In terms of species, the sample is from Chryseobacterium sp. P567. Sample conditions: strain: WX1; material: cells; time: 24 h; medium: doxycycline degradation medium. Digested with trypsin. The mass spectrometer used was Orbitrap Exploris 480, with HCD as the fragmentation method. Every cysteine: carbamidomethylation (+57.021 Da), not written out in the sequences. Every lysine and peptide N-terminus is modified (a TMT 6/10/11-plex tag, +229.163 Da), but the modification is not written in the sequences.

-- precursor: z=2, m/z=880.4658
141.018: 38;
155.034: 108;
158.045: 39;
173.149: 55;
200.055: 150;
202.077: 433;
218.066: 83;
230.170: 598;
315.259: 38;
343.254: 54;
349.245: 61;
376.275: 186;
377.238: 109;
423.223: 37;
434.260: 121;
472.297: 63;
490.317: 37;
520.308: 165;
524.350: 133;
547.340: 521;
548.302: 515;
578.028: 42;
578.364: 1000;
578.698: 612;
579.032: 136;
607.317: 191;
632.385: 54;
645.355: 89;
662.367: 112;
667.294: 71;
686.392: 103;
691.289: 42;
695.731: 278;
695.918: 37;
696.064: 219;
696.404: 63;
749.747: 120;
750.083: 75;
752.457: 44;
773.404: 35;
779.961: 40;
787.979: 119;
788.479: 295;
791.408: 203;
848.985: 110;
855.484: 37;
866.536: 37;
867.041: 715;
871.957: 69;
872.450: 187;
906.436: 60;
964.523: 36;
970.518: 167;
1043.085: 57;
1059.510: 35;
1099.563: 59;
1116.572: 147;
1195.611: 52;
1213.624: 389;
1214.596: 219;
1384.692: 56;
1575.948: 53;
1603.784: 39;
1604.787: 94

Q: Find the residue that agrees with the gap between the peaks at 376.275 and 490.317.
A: Gap of 114.042 observed, consistent with residue mass 114.043 for asparagine (N).

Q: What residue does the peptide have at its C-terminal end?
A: Lysine (K)

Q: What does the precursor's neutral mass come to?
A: Subtract 1.00728 from the m/z and multiply the result by 2: 1758.917 Da.

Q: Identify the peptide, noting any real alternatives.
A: FGNPPLDENGNK (0.90)

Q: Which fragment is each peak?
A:
230.170,tag ion
349.245,a1
376.275,y1
377.238,b1
423.223,int. PPLD
434.260,b2
490.317,y2
520.308,a3
547.340,y3
548.302,b3
645.355,b4
773.404,y5-NH3
855.484,b6
871.957,p-NH3++
970.518,b7
1099.563,b8